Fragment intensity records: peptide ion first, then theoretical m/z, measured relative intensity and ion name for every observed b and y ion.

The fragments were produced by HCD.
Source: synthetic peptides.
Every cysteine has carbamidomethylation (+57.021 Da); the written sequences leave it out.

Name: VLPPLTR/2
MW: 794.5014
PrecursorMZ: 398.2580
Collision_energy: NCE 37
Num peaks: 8
175.119 14 y1
213.160 6 b2
243.655 27 y4^2
276.167 8 y2
292.182 18 y5^2
389.251 16 y3
486.303 100 y4
583.356 55 y5

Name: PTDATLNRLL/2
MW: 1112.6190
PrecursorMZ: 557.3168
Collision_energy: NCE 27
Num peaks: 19
132.102 2 y1
199.108 35 b2
245.186 3 y2
314.135 30 b3
385.172 22 b4
401.287 5 y3
435.227 22 b8^2
486.219 9 b5
491.769 24 b9^2
508.790 2 y9^2
515.330 23 y4
599.304 3 b6
628.414 33 y5
729.462 51 y6
800.499 42 y7
869.448 3 b8
915.526 100 y8
982.532 2 b9
1016.573 76 y9

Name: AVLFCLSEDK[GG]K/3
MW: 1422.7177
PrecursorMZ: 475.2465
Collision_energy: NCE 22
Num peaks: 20
147.113 9 y1
171.113 51 b2
195.129 3 y2^2
284.197 8 b3
360.680 4 y5^2
389.251 10 y2
417.222 2 y6^2
431.265 2 b4
497.237 25 y7^2
504.278 8 y3
570.771 39 y8^2
591.296 6 b5
627.313 100 y9^2
633.320 12 y4
639.313 7 b10^2
676.848 4 y10^2
704.380 2 b6
720.352 24 y5
833.436 11 y6
993.467 10 y7

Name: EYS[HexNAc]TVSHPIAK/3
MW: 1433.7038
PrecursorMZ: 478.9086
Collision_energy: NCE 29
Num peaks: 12
147.113 32 y1
218.150 44 y2
293.113 15 b2
326.692 3 y6^2
331.234 8 y3
376.227 15 y7^2
426.751 18 y8^2
428.287 97 y4
565.346 19 y5
652.378 100 y6
751.446 46 y7
852.494 30 y8

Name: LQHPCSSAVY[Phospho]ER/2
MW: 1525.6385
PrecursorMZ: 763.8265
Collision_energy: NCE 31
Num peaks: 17
175.119 5 y1
242.150 5 b2
379.209 55 b3
547.191 4 y3
574.726 25 y9^2
643.255 53 y10^2
646.260 2 y4
707.284 1 y11^2
717.297 4 y5
723.324 2 b6
804.329 4 y6
891.361 9 y7
980.462 2 b9
1051.391 11 y8
1148.444 100 y9
1285.503 6 y10
1352.534 1 b11

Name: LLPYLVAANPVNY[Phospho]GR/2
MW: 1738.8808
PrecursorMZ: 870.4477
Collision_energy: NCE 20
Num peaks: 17
227.175 2 b2
232.140 2 y2
487.292 3 b4
589.213 2 y4
600.376 8 b5
699.444 13 b6
757.364 100 y13^2
770.481 9 b7
785.334 19 y6
841.518 12 b8
899.377 18 y7
955.561 6 b9
970.414 16 y8
1041.451 22 y9
1140.520 10 y10
1253.604 3 y11
1513.720 2 y13

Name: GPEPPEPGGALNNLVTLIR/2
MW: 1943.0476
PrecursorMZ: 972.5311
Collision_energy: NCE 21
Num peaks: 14
155.081 1 b2
175.119 4 y1
284.124 1 b3
288.203 1 y2
381.177 2 b4
502.335 4 y4
601.403 1 y5
607.272 18 b6
669.399 2 y13^2
830.973 100 y16^2
895.494 4 y17^2
1055.657 1 y9
1337.790 13 y13
1563.885 3 y15

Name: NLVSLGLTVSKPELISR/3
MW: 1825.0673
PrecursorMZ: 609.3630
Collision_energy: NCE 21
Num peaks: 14
228.134 32 b2
327.203 20 b3
357.711 1 y6^2
414.235 2 b4
421.758 1 y7^2
514.809 2 y9^2
565.332 4 y10^2
621.874 4 y11^2
650.385 23 y12^2
706.927 8 y13^2
714.414 4 y6
750.443 76 y14^2
799.977 100 y15^2
929.541 1 y8